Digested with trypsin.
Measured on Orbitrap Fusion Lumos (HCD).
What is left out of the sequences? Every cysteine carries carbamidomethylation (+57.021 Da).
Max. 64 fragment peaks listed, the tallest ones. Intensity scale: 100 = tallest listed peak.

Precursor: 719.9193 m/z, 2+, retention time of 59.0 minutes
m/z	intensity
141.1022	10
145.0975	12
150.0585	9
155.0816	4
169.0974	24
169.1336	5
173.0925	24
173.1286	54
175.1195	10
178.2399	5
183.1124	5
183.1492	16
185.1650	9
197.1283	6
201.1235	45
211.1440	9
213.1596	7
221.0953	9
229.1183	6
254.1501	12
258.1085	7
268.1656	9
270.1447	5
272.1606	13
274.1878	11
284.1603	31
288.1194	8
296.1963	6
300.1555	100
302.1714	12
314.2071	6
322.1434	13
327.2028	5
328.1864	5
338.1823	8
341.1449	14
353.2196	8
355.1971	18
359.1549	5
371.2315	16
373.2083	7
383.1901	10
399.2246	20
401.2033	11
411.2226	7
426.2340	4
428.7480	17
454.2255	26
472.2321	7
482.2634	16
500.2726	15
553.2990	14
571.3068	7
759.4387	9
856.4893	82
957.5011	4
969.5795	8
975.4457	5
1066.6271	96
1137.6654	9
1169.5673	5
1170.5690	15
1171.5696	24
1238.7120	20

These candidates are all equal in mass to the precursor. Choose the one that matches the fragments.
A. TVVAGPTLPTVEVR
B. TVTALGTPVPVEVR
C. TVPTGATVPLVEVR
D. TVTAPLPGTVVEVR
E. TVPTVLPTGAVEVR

D, which is TVTAPLPGTVVEVR. For the b and y ions, the match counts are 5 for A, 8 for B, 5 for C, 12 for D and 5 for E.

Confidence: 99%
Assigned peaks:
  141.1022 int AP-CO
  145.0975 int TA-CO
  155.0816 int PG
  169.0974 int AP
  173.0925 int TA
  173.1286 a2
  175.1195 y1
  183.1124 b2-H2O
  183.1492 int PL-CO
  201.1235 b2
  211.1440 int PL
  229.1183 int VE
  254.1501 int VTA-H2O
  268.1656 int LPG
  270.1447 int TAP
  272.1606 int VTA
  274.1878 y2
  284.1603 b3-H2O
  302.1714 b3
  328.1864 int VVE
  355.1971 b4-H2O
  373.2083 b4
  428.7480 y8++
  759.4387 y7
  856.4893 y8
  969.5795 y9
  1066.6271 y10
  1137.6654 y11
  1238.7120 y12